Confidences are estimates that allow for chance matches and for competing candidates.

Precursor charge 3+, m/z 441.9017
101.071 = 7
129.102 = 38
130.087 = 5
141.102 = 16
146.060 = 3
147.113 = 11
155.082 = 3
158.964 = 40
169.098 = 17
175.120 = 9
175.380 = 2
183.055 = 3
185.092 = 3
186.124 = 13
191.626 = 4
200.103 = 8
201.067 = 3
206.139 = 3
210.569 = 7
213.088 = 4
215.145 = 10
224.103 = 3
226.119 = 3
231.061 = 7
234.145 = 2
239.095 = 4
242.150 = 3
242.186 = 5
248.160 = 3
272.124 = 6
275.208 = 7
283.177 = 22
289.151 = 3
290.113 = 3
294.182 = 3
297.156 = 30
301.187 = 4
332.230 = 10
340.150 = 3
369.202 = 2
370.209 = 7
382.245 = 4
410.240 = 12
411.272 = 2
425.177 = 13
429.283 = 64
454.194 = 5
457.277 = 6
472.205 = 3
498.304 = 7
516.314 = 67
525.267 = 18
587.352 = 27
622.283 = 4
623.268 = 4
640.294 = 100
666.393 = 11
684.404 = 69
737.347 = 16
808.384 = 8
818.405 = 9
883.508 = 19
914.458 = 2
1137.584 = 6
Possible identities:
1. PAQLDDPASPGKK (prob. 99%)
Error: +0.2 ppm; Explained intensity: 80%; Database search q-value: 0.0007; Protein match: YNCE-like beta-propeller domain-containing protein (NCAV_0415, A0A2K5APS5); Position in protein: 498-510; Taxon: Candidatus Nitrosocaldus; Precursor neutral mass: 1322.683 Da
Assignments: 147.113 y1+, 275.208 y2+, 332.230 y3+, 429.283 y4+, 215.145 y4++, 516.314 y5+, 587.352 y6+, 294.182 y6++, 684.404 y7+, 914.458 y9+, 169.098 b2+, 297.156 b3+, 410.240 b4+, 525.267 b5+, 640.294 b6+, 737.347 b7+, 808.384 b8+, 129.102 y1-H2O+, 130.087 y1-NH3+, 411.272 y4-H2O+, 498.304 y5-H2O+, 666.393 y7-H2O+, 1137.584 y11-H2O+, 622.283 b6-H2O+, 623.268 b6-NH3+, 141.102 a2+, 382.245 a4+, 155.082 internal PG, 185.092 internal SP, 186.124 internal GK, 200.103 internal AQ, 213.088 internal DP, 231.061 internal DD, 242.150 internal QL, 283.177 internal PGK, 370.209 internal SPGK, 472.205 internal QLDD, 101.071 Imm-Q

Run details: In terms of species, the sample is from Candidatus Nitrosocaldus cavascurensis. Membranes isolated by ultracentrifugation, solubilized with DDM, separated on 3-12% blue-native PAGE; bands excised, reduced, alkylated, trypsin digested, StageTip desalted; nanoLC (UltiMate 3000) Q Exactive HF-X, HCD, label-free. Enzyme: trypsin. Charge deconvolution was applied to those fragments whose charge was readable.